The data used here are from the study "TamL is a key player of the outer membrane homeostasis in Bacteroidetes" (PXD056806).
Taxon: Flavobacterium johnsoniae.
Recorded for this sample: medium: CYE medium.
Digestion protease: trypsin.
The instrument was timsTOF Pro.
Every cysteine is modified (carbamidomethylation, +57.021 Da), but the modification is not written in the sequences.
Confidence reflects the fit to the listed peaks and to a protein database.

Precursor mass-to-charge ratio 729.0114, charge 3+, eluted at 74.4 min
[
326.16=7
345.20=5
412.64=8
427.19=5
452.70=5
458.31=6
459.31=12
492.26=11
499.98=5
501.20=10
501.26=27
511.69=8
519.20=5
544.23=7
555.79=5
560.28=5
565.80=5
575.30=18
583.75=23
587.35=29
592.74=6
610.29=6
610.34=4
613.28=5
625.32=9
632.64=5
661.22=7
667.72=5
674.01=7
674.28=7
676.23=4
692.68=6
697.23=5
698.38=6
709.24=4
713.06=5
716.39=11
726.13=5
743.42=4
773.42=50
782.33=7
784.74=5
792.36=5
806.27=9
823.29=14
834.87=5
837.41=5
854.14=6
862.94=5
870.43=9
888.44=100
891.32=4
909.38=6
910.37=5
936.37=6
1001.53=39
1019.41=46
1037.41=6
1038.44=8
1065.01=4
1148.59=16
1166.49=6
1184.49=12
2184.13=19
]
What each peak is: {"888.44": "y8", "773.42": "y7", "1019.41": "b10-H2O", "1001.53": "y9", "587.35": "y5", "501.26": "y9++", "1148.59": "y10", "823.29": "b8", "1184.49": "b11", "492.26": "y9-H2O++", "716.39": "y6", "625.32": "y11++", "870.43": "y8-H2O", "806.27": "b8-NH3", "458.31": "y4", "698.38": "y6-H2O", "936.37": "b9", "1037.41": "b10", "1166.49": "b11-H2O", "565.80": "y10-H2O++", "676.23": "b7-H2O"}
ID: NSGSCTSEITFLDGEEGILR (prob. 0.90)
PTMs: only the fixed ones
Elemental formula: C90H145N25O36S
Theoretical neutral mass: 2184.0005 Da
Matched intensity: 59%
Protein match: Citrate synthase (SAMN05444388_103357, A0A1M5L6G4)
Observed mass: 2184.012 Da
Residues whose order the peaks leave open: N1-E8, G17-R20